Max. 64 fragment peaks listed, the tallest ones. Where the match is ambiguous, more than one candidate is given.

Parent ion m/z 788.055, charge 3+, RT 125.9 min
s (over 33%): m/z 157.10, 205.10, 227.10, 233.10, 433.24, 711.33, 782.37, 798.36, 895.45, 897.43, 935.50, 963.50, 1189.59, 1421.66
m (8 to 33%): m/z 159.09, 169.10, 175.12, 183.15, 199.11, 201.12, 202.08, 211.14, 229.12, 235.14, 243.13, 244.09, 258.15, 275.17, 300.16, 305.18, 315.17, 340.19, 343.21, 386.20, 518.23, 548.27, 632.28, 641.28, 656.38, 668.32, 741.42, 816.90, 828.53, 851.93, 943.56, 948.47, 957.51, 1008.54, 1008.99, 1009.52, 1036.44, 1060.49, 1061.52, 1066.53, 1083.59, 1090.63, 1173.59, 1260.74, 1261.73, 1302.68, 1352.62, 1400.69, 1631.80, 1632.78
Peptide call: TMLSNLAPIPELYVSYDSAQK, carrying a sodium ion in place of a proton (+21.982 Da) at an undetermined site, probability 90%
Taxon: Ruegeria pomeroyi
Assigned peaks: a2 at 205.10, b2 at 233.10, y2-NH3 at 258.15, y2 at 275.17, int. LSN at 315.17, int. SNLA at 386.20, y4 at 433.24, y5 at 548.27, y6 at 711.33, y7 at 798.36, y15^2 at 851.93, y8 at 897.43, y18^2 at 1008.99, y9 at 1060.49, y10 at 1173.59, b11 at 1189.59, b12 at 1302.68, y12 at 1421.66, y14 at 1631.80

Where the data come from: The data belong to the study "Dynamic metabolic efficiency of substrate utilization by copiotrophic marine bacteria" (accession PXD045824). Organisms in this study: Alteromonas macleodii and Ruegeria pomeroyi DSS-3. The sample: strain: DSS-3; material: cells; medium: acetate. Digestion was done with trypsin. Instrument used: Orbitrap Fusion.